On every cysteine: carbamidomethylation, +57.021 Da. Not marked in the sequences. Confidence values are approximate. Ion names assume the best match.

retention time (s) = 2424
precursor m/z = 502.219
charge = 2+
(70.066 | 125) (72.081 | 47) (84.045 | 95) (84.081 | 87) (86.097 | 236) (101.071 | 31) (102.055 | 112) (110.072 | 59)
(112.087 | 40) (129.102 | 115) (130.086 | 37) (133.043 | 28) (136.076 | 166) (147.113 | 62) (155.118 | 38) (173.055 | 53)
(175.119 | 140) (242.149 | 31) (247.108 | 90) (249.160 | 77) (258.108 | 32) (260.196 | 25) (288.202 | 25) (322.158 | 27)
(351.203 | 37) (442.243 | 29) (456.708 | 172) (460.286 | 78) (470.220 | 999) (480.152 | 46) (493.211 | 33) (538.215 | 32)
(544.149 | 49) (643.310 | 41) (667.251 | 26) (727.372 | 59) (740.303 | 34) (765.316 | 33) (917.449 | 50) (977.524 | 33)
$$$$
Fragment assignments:
72.08 → immonium V
112.09 → immonium R-NH3
133.04 → immonium C(cam)
175.12 → y1
247.11 → b2
460.29 → y4
470.22 → precursor-CH4SO^2
480.15 → b4-CH4SO
493.21 → precursor-H2O^2
544.15 → b4
740.30 → y6-NH3
765.32 → b7-CH4SO
Rank 1: M[Oxidation]VCDVVSR, carrying a sodium ion in place of a proton (+21.982 Da) at an undetermined site, tentative
Neutral mass: 1002.423 Da

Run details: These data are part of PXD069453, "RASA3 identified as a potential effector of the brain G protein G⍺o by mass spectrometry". Source species: Mus musculus. The sample: material: whole brain lysate immunoprecipitate; treatment: anti-Gαo IP, GTPγS; dose: 100 µM nucleotide; extract: gel plug in-gel tryptic digest. Cleaved with trypsin. Setup: Q Exactive Plus, HCD.